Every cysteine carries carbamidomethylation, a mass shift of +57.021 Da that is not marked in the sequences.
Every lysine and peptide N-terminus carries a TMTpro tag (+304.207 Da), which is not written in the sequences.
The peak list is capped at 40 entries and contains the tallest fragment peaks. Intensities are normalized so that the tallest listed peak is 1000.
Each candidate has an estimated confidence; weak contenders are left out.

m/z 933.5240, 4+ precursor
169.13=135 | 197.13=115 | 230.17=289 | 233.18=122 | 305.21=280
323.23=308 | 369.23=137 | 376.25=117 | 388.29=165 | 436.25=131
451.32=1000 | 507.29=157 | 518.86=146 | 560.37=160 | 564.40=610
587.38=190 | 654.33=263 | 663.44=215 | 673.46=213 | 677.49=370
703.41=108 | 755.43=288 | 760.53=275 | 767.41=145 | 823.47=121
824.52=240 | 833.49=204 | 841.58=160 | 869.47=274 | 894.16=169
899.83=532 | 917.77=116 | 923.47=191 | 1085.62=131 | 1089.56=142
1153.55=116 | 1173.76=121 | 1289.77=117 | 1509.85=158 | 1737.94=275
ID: MAM(+15.99)LQEEPVIVKPMPGKPNTQNPPR - 90%
Modifications: oxidation on M3
Monoisotopic mass: 3730.0554 Da
Cleavages seen: 10 of 24
Organism: Homo sapiens
Order not fixed by the main ion series: Q5-E7, P8-V11, P13-M14, P15-K17, P18-N22, P23-R25
Interpreted peaks:
169.13=135 = n/a | 197.13=115 = n/a | 230.17=289 = n/a | 233.18=122 = n/a | 305.21=280 = intact tag
323.23=308 = n/a | 369.23=137 = y3 | 376.25=117 = n/a | 388.29=165 = n/a | 436.25=131 = b1
451.32=1000 = n/a | 507.29=157 = b2 | 518.86=146 = n/a | 560.37=160 = n/a | 564.40=610 = n/a
587.38=190 = internal PGK | 654.33=263 = b3 | 663.44=215 = n/a | 673.46=213 = n/a | 677.49=370 = n/a
703.41=108 = b4-CH4SO | 755.43=288 = y11++ | 760.53=275 = n/a | 767.41=145 = b4 | 823.47=121 = n/a
824.52=240 = n/a | 833.49=204 = n/a | 841.58=160 = internal PVIVK | 869.47=274 = y13++ | 894.16=169 = n/a
899.83=532 = n/a | 917.77=116 = n/a | 923.47=191 = y8 | 1085.62=131 = y14++ | 1089.56=142 = b7-CH4SO
1153.55=116 = b7 | 1173.76=121 = n/a | 1289.77=117 = y18++ | 1509.85=158 = y11 | 1737.94=275 = y13

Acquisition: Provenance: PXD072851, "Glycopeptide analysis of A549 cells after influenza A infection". Sample details: organism: Homo sapiens; influenza A virus; strain: A549; material: cells; fraction: F14. Proteins were subjected to digestion with trypsin. Dissociation method: HCD.